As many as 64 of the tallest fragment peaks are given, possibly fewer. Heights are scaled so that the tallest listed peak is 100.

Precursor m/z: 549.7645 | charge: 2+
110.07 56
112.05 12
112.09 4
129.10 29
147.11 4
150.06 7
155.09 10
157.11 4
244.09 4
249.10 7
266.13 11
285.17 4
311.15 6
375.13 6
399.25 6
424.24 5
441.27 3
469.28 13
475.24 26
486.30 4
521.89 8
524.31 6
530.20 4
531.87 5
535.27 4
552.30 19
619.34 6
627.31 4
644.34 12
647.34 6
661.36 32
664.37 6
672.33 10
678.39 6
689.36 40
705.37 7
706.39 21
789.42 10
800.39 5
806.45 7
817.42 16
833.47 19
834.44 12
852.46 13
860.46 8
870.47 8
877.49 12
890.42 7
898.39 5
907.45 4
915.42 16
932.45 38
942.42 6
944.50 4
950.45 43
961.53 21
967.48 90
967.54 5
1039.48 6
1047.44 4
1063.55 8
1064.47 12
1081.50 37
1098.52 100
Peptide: RQRQHQDM
Confidence in the match: 0.99
Explained intensity: 41%
Protein match: Protein sel-1 homolog 1 (SEL1L, Q9UBV2)
Organism: Homo sapiens
Precursor neutral mass: 1097.514 Da
Stretches of unproven order: none
Identified fragments: 110.07 (imm H); 112.09 (imm R-NH3); 150.06 (y1); 285.17 (b2); 375.13 (y3-H2O); 424.24 (b3-NH3); 441.27 (b3); 475.24 (b7(2+)); 530.20 (y4); 552.30 (b4-NH3); 678.39 (a5); 689.36 (b5-NH3); 706.39 (b5); 806.45 (a6); 817.42 (b6-NH3); 834.44 (b6); 932.45 (b7-NH3); 942.42 (y7); 1098.52 (precursor)

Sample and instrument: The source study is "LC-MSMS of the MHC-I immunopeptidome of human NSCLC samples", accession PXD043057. Source organism: Homo sapiens. Sample preparation did not include digestion with a protease. Recorded on orbitrap.